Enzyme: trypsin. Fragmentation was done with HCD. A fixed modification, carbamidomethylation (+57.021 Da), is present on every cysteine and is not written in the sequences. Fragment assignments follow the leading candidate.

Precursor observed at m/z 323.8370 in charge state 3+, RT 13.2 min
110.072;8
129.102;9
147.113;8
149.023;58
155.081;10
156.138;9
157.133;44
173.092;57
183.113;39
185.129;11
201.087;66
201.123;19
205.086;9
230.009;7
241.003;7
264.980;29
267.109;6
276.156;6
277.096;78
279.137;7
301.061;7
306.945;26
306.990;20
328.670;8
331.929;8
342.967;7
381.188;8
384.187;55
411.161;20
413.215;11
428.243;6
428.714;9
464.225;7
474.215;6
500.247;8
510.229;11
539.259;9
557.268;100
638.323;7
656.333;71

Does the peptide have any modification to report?
No, none.

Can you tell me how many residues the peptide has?
9 amino acid residues.

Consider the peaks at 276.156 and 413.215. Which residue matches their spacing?
Gap 137.059: histidine (H), residue mass 137.059.

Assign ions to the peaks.
557.268: y5
656.333: y6
201.087: int AE
173.092: int AE-CO
384.187: y7-H2O 2+
157.133: a2
411.161: int GSHE
413.215: y3
185.129: b2
129.102: y1-H2O
428.714: y8 2+
539.259: y5-H2O
500.247: y4
381.188: int VGSH
110.072: imm(H)
147.113: y1
328.670: y6 2+
638.323: y6-H2O
279.137: y5 2+
267.109: int HE
276.156: y2

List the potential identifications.
LAEVGSHEK
How sure: secure

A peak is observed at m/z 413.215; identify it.
Peak m/z 413.215 -> y3: the last 3 residues (HEK), charge 1+.